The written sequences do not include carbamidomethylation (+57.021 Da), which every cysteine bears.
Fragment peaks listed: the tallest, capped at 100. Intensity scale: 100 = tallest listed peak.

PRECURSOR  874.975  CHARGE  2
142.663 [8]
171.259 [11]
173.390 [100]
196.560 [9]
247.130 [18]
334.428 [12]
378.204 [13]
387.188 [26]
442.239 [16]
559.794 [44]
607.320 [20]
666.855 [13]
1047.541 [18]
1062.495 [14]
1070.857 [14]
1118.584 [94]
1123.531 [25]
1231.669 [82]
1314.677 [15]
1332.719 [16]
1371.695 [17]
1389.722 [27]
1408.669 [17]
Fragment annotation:
* 1118.584 = b10
* 1231.669 = b11
* 559.794 = b10(2+)
* 1389.722 = b13
* 387.188 = int(TGLD)
* 607.320 = b5
* 247.130 = y2
* 1047.541 = b9
* 1332.719 = b12
* 666.855 = b12(2+)
Suggested sequence: LQVEHPITEAITGLDL
How sure: 90%
Mods: none
Formula: C78H129N19O26
Calculated monoisotopic mass: 1747.9356 Da
Cleavages seen: 7 of 15
Peptide ends: one end was not made by the enzyme
Residues the ladder does not order: L1-H5, P6-E9, D15-L16

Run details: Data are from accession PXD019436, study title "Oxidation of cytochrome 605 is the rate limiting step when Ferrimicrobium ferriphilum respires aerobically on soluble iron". The sample was prepared from Ferrimicrobium acidiphilum DSM 19497. Conditions of this sample: run type: fraction series; strain: DSM 19497; material: cells; fraction: basic reverse phase fraction 10. Proteolysis: trypsin. Recorded with HCD fragmentation (instrument: Orbitrap Fusion).